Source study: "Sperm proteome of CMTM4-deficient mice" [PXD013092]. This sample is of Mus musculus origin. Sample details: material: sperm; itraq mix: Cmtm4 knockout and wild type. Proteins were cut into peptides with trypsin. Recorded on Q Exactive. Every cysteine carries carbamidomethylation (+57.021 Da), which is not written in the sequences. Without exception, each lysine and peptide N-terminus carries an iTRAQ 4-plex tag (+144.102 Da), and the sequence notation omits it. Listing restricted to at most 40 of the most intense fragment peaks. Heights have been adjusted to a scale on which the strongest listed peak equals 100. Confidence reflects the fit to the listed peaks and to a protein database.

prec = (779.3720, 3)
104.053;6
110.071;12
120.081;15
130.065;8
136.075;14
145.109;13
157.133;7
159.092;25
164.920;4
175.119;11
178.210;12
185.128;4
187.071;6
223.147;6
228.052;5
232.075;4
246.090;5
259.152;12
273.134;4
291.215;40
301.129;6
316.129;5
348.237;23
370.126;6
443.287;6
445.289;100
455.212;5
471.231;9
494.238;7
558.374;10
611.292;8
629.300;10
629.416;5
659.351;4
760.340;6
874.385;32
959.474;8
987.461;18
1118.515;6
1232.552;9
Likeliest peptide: NPDGTMNLMNWECAIPGK (prob. 99%)
PTMs: only the fixed ones; Chemical formula: C94[13C]6H158N26[15N]2O30S3; Cleavages seen: 13 of 17; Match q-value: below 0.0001; From protein: SUMO-conjugating enzyme UBC9 (Ube2i, P63280); Location: 31-48
Annotated peaks:
291.215  y1
348.237  y2
445.289  y3
223.147  y3(2+)
558.374  y4
629.416  y5
259.152  b1
471.231  b3
629.300  b5
760.340  b6
874.385  b7
987.461  b8
1118.515  b9
1232.552  b10
611.292  b5-18
959.474  a8
157.133  internal-AI-28
185.128  internal-AI
232.075  internal-CA
246.090  internal-MN
273.134  internal-NW-28
301.129  internal-NW
316.129  internal-WE
104.053  imm(M)
159.092  imm(W)
145.109  intact tag